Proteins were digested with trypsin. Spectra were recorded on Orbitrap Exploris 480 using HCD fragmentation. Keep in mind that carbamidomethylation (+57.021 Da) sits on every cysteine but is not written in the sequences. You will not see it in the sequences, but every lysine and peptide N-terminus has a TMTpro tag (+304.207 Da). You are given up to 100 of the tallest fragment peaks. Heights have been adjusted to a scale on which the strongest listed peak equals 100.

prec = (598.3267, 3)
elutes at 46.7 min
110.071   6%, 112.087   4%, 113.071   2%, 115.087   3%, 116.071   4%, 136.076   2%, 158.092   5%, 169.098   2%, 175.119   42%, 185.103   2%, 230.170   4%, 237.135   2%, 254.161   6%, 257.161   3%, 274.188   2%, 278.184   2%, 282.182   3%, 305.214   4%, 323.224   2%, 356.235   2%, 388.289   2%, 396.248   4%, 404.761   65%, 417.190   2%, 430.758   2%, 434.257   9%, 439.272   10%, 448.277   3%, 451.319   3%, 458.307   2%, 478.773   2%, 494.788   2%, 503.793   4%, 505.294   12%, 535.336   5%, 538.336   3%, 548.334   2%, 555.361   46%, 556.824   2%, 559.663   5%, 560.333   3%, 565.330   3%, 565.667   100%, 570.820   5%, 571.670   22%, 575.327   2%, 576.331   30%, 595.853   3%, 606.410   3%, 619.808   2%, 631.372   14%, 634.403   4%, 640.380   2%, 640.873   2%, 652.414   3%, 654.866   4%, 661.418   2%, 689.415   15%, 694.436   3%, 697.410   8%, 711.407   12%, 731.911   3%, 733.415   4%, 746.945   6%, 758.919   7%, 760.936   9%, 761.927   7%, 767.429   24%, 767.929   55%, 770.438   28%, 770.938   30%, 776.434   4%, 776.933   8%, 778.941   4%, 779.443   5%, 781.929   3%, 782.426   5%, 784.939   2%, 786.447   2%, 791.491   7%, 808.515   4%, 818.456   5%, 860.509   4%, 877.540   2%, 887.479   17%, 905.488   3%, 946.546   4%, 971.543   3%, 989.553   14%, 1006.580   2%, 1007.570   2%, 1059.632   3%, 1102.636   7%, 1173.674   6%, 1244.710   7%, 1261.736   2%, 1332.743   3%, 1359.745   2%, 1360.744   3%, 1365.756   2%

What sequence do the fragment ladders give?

Neutral precursor mass: 1791.958 Da, from m/z 598.3267 at charge 3+.

y series from the C-terminal end, starting value H2O + H+ (19.018):
y1 175.119: +156.101 = R
y2 274.188: +99.069 = V
y4 458.307: +184.119 = possibly A + L/I (order not shown)
y5 555.361: +97.054 = P
y7 808.515: +253.154 = possibly P + R (order not shown)
Gap between the last y ion and the whole peptide (MH+): 984.45 = a gap, left open

We read the b series from the N-terminus, starting from a proton (1.007):
b1 434.257: +433.250 = E with the terminal +304.21
b2 505.294: +71.037 = A
b3 576.331: +71.037 = A
b4 689.415: +113.084 = L/I
b5 818.456: +129.041 = E

From b 818.456, y 808.515 and the neutral mass: 167.00 = S(+79.97)

What the steps support is EAALES[Phospho]<gap 253.154>P<gap 184.119>VR; they leave the rest open. Leu and Ile weigh the same, so both are written L.

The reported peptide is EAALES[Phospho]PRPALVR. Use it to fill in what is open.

253.154: PR, 253.154 by calculation
184.119: AL, 184.121 by calculation
Calculated mass 1791.957 Da; observed 1791.958 Da.

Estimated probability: 99%
Fragment matches:
Imm-R-NH3 112.087
y1-NH3 158.092
PA internal 169.098
y1 175.119
PR internal 254.161
y2-NH3 257.161
y2 274.188
y5^2 278.184
PAL internal 282.182
cleaved tag 305.214
y6^2 356.235
y7-NH3^2 396.248
y7^2 404.761
b1 434.257
y8-H3PO4^2 439.272
y4 458.307
y9-H3PO4^2 503.793
b2 505.294
PRPAL internal 535.336
y5-NH3 538.336
a3 548.334
y5 555.361
y10-H3PO4^2 560.333
p-H3PO4^3 565.667
b8-H3PO4^2 570.820
b3 576.331
y11-H3PO4^2 595.853
b8^2 619.808
y12-H3PO4^2 631.372
PRPALV internal 634.403
b10-H3PO4^2 654.866
a4 661.418
b4 689.415
y6-NH3 694.436
b11-H3PO4^2 711.407
b12-H3PO4^2 760.936
y7-NH3 791.491
y7 808.515
b5 818.456
y8-H3PO4 877.540
b6-H3PO4 887.479
y9-H3PO4 1006.580
y12-H3PO4 1261.736